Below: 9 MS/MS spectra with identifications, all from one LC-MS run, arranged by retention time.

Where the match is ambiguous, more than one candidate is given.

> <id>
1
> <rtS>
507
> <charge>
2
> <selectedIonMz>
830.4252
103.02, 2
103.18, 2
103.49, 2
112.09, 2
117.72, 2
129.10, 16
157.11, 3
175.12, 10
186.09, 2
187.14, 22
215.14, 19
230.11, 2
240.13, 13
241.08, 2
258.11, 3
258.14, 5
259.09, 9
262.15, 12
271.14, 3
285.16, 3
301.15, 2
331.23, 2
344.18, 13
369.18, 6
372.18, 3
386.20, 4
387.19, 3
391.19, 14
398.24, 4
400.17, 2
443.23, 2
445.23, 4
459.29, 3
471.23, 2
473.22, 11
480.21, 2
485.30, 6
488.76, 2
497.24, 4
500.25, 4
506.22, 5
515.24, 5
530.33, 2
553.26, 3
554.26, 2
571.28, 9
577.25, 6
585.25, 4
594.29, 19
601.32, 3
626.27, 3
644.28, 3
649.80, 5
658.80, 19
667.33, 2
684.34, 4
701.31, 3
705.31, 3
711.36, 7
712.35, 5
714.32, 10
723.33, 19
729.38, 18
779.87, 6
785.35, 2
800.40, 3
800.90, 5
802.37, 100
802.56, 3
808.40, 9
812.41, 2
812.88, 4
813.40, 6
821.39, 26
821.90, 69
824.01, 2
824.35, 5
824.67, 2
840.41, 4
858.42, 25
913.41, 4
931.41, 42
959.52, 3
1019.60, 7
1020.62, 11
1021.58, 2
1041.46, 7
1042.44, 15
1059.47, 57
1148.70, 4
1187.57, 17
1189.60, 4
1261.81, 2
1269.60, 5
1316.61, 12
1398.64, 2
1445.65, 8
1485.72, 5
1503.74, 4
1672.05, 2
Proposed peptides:
#1 RNAETEKQALQSER [0.90]
Peak identities:
  112.09 R-17 immonium
  157.11 y1-18
  175.12 y1
  391.19 y3
  471.23 b4
  701.31 b6
  821.90 parent-17^2
  959.52 y8
  1189.60 y10
  1485.72 b13
  1503.74 y13
Likely co-fragmented peptide: TLEEKQEPQADESR (2+), giving b2 215.14, y2 262.15, b3 344.18, b4 473.22, y4 506.22, y5 577.25, b5 601.32, y6 705.31, b6 729.38, y7 802.37, b7 858.42, y8 931.41, y9 1059.47, y10 1187.57, y11 1316.61, b12 1398.64, y12 1445.65

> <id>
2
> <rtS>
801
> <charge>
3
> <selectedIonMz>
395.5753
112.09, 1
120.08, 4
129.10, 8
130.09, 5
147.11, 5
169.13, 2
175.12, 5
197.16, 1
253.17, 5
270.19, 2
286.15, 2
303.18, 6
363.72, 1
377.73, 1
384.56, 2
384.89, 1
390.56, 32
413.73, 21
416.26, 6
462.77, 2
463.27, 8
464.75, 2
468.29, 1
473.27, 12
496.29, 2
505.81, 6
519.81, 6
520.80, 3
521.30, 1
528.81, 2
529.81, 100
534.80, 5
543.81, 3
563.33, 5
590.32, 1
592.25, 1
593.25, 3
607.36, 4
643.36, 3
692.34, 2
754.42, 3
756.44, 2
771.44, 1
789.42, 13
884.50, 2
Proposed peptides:
#1 RITRPSDVLK [0.90]
Peak identities:
  112.09 R-17 immonium
  129.10 y1-18
  130.09 y1-17
  147.11 y1
  253.17 b2-17
  270.19 b2
  413.73 b7^2
  463.27 b8^2
  468.29 internal ITRP
  519.81 b9^2

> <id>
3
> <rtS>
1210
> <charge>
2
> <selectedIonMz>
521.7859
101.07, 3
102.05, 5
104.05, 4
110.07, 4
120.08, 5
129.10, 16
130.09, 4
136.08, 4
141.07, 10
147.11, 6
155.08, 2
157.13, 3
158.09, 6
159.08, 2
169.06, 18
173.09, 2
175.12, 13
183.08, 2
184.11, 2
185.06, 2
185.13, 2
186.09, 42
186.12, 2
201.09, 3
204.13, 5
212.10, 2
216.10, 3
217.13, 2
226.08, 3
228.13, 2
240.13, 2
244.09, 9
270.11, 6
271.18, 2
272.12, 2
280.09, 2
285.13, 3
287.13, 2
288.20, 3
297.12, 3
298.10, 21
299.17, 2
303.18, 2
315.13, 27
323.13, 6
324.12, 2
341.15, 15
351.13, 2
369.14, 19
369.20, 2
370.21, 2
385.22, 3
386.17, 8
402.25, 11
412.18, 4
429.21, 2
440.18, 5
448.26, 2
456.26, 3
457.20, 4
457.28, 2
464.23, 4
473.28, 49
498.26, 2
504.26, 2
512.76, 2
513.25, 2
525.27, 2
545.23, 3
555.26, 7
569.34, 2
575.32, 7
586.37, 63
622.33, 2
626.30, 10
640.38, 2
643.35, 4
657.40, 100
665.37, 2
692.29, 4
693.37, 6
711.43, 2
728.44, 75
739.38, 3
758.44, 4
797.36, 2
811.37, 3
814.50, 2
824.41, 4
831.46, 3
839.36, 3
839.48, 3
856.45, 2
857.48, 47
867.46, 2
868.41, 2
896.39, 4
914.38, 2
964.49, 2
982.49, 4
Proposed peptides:
#1 ANEAALANLR [0.99]
Peak identities:
  102.05 E immonium
  157.13 internal AL-28
  158.09 a2
  169.06 b2-17
  173.09 internal EA-28
  175.12 y1
  183.08 internal EA-18
  185.13 internal AL
  186.09 b2
  201.09 internal EA
  216.10 internal NE-28
  226.08 internal NE-18
  228.13 internal NL
  244.09 internal NE
  271.18 y2-17
  272.12 internal EAA
  287.13 a3
  288.20 y2
  297.12 b3-18
  298.10 b3-17
  299.17 internal LAN
  315.13 b3
  369.14 b4-17
  370.21 internal ALAN
  385.22 y3-17
  386.17 b4
  402.25 y3
  429.21 a5
  440.18 b5-17
  456.26 y4-17
  457.20 b5
  473.28 y4
  569.34 y5-17
  586.37 y5
  640.38 y6-17
  657.40 y6
  728.44 y7
  857.48 y8

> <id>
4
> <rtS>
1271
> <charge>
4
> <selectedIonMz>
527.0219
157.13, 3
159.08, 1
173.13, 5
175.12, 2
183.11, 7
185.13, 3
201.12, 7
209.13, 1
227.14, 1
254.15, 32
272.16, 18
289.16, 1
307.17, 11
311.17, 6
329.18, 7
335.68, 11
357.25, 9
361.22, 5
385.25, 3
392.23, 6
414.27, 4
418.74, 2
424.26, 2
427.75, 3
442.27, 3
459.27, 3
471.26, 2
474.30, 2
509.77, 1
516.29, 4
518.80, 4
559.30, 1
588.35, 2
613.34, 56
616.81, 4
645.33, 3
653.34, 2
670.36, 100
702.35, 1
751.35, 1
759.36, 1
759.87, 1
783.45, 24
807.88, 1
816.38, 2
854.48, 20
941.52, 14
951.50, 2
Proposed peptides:
#1 RLWNREYVDGNGGNISVR [0.90]
Peak identities:
  175.12 y1
  361.22 y3
  474.30 y4
  509.77 b7^2
  559.30 b8^2
  588.35 y5
  616.81 b9^2
  645.33 b10^2
  702.35 b11^2
  759.36 b13^2
  759.87 y14-17^2
  807.88 b14-17^2
  816.38 b14^2
Likely co-fragmented peptide: LSALGPGGLNR (2+), giving b2 201.12, b3 272.16, y2 289.16, b4 385.25, b5 442.27, y4 459.27, y5 516.29, y6 613.34, y7 670.36, y8 783.45, y9 854.48, y10 941.52

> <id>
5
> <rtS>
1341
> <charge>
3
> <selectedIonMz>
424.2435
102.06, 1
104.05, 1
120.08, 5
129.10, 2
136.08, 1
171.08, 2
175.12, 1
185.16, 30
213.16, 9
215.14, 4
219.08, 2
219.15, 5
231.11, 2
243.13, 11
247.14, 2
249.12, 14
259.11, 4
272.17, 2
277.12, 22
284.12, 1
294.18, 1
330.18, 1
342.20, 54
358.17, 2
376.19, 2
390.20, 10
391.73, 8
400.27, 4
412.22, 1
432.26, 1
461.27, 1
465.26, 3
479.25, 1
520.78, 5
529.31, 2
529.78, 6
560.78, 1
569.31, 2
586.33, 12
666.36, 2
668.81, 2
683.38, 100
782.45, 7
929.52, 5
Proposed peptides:
#1 VLEFVPGEKPR [0.99]
Peak identities:
  102.06 E immonium
  120.08 F immonium
  175.12 y1
  185.16 a2
  213.16 b2
  215.14 internal LE-28
  219.15 internal FV-28
  243.13 internal LE
  247.14 internal FV
  249.12 internal EF-28
  259.11 internal EF-18
  272.17 y2
  277.12 internal EF
  284.12 internal PGE
  342.20 y6^2
  358.17 internal EFV-18
  376.19 internal EFV
  390.20 internal LEF
  391.73 y7^2
  400.27 y3
  412.22 internal PGEK
  465.26 y8^2
  520.78 y9-18^2
  529.31 y4
  529.78 y9^2
  586.33 y5
  666.36 y6-17
  683.38 y6
  782.45 y7
  929.52 y8

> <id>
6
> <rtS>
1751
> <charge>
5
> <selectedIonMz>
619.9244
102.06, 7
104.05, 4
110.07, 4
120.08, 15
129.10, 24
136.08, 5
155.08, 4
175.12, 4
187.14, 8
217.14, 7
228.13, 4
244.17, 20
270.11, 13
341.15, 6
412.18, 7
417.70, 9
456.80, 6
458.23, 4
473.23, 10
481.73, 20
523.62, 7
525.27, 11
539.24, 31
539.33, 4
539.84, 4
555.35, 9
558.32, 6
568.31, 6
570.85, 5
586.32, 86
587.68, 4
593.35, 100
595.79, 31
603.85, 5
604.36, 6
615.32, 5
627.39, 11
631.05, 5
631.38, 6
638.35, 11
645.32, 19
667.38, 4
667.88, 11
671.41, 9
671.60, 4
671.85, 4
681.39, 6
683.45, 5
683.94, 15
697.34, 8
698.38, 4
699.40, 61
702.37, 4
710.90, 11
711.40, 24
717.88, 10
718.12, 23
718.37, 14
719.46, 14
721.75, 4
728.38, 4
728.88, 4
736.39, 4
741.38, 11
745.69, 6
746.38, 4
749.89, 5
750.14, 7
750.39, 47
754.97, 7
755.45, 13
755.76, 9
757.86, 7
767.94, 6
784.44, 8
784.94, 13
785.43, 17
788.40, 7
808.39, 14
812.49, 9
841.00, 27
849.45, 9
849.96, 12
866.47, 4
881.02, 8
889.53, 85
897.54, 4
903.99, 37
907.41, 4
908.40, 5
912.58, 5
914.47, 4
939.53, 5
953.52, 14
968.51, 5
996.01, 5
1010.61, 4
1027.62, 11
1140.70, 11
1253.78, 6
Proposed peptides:
#1 VQWPGRFERLETPPLVLDGAHNEHAAR [0.90]
Peak identities:
  102.06 E immonium
  110.07 H immonium
  120.08 F immonium
  175.12 y1
  228.13 b2
  417.70 y7^2
  481.73 y9^2
  539.24 y10^2
  595.79 y11^2
  645.32 y12^2
  697.34 y6
  741.38 b12-18^2
  750.39 b12^2
  903.99 b15^2
  953.52 b16^2
Likely co-fragmented peptide: KEGTGILPGDAALIIDTKKPTLPK (4+), giving y2 244.17, b5 473.23, y5 555.35, b6 586.32, y6 683.45, b7 699.40, y8 912.58, b10 968.51, y9 1027.62, y10 1140.70, y11 1253.78

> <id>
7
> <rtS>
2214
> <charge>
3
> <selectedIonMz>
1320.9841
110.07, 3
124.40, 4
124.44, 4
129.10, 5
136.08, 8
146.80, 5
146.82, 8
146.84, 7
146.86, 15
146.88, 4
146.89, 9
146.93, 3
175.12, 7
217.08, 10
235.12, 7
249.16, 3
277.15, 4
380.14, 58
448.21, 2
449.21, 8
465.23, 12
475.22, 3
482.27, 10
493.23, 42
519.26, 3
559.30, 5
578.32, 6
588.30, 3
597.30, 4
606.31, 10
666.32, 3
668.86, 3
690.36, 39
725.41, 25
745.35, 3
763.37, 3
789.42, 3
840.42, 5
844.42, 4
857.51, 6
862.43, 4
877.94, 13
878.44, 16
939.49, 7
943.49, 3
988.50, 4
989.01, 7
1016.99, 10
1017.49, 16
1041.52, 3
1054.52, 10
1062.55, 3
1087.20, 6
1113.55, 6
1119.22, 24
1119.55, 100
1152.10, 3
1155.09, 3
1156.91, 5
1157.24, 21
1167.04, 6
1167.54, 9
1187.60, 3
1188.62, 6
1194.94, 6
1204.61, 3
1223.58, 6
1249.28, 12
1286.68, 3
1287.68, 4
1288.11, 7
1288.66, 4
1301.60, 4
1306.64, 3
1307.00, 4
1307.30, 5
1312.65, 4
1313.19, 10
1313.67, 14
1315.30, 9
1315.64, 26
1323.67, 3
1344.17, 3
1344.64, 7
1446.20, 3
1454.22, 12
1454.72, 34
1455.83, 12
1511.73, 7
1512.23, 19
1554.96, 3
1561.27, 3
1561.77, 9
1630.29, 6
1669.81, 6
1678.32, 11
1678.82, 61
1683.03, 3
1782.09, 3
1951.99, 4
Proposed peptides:
#1 SEYILPHVDGYLKLGQDYDCSDIHLAVNSRPTWR [0.90]
Peak identities:
  110.07 H immonium
  136.08 Y immonium
  175.12 y1
  217.08 b2
  380.14 b3
  449.21 internal PHVD
  465.23 a4
  475.22 b4-18
  493.23 b4
  559.30 y4
  578.32 a5
  588.30 b5-18
  606.31 b5
  668.86 y11^2
  725.41 y12^2
  840.42 b7
  877.94 y15^2
  878.44 y15^2 iso1
  939.49 b8
  1016.99 y17^2
  1017.49 y17^2 iso1
  1054.52 b9
  1167.04 y20^2
  1167.54 y20^2 iso1
  1223.58 y21^2
  1315.30 parent-17^3
  1315.64 parent-17^3 iso1
  1344.17 y23^2
  1454.22 y25^2
  1454.72 y25^2 iso1
  1511.73 y26^2
  1512.23 y26^2 iso1
  1561.27 y27^2
  1669.81 y29-17^2
  1678.32 y29^2
Likely co-fragmented peptide: AYVGGAFPSACGKTNLAMLVPPASYR (2+), giving b6 519.26, b7 666.32, y6 690.36, y7 789.42

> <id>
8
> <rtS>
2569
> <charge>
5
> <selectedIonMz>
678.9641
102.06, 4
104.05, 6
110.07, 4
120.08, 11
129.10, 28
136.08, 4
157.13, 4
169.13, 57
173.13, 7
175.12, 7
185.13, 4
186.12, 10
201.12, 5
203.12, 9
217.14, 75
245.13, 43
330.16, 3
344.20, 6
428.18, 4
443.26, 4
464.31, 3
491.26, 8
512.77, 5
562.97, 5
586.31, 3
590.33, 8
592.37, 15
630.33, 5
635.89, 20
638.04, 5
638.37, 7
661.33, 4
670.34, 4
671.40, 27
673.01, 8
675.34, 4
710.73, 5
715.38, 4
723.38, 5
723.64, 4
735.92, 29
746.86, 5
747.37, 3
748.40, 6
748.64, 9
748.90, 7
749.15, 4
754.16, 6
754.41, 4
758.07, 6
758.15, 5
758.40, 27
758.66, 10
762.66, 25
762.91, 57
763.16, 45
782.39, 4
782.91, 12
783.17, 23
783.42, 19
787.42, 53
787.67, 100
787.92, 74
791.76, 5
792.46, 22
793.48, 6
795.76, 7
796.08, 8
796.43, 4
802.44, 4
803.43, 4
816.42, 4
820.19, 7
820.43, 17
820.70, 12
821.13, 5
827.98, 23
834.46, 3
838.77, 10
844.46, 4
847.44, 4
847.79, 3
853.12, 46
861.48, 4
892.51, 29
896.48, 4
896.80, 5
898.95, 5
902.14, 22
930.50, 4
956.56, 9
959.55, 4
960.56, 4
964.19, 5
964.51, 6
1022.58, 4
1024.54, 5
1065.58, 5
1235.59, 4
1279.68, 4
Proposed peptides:
#1 LMVGTGKFPSNESMKEALEASGAQIVTVALRR [0.99]
Peak identities:
  102.06 E immonium
  104.05 M immonium
  120.08 F immonium
  175.12 y1
  217.14 a2
  245.13 b2
  344.20 b3
  464.31 y8^2
  592.37 y11^2
  635.89 y12^2
  638.04 y18^3
  671.40 y13^2
  710.73 y20^3
  735.92 y14^2
  791.76 y22^3
  792.46 y15^2
  827.98 y16^2
  834.46 b8
  853.12 y24^3
  892.51 y17^2
  902.14 y25^3
  956.56 y18^2
  1065.58 y20^2

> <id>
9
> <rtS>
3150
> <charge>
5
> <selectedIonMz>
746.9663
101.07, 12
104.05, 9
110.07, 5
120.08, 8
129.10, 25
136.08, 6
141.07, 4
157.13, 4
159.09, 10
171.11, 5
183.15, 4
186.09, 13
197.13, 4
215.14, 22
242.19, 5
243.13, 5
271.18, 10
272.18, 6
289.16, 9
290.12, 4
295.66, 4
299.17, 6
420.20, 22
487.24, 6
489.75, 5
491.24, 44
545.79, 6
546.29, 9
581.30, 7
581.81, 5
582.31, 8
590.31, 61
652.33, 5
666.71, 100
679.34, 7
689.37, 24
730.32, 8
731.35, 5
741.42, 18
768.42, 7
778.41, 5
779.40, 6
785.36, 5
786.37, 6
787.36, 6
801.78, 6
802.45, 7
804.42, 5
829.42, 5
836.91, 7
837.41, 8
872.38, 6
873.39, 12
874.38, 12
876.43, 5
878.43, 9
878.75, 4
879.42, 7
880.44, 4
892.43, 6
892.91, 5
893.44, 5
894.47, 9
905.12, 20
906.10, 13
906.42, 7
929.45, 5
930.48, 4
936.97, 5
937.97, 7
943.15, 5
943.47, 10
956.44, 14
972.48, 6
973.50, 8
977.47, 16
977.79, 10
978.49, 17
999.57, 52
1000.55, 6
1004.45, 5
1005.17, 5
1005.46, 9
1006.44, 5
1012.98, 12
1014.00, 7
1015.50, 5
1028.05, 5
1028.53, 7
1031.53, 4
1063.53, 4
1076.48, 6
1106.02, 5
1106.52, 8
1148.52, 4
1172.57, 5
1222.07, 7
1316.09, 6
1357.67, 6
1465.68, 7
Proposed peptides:
#1 GGALGMTMWLPSDDKMHQLRSEMLDQLVVAMGGR [0.90]
Peak identities:
  101.07 Q immonium
  104.05 M immonium
  110.07 H immonium
  159.09 W immonium
  186.09 b3
  271.18 a4
  289.16 y3
  290.12 internal GMT
  295.66 y6^2
  299.17 b4
  420.20 y4
  487.24 b6
  491.24 y5
  590.31 y6
  689.37 y7
  905.12 y24^3
  1028.53 y10-17

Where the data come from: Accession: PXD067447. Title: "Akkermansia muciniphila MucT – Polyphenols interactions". Origin (species): Akkermansia muciniphila ATCC BAA-835. Recorded for this sample: strain: MucT (ATCC BAA-835); material: cells; medium: basal medium; treatment: vehicle control; time: 21 h. Protease: trypsin. Which instrument and fragmentation? Orbitrap Exploris 480 and HCD.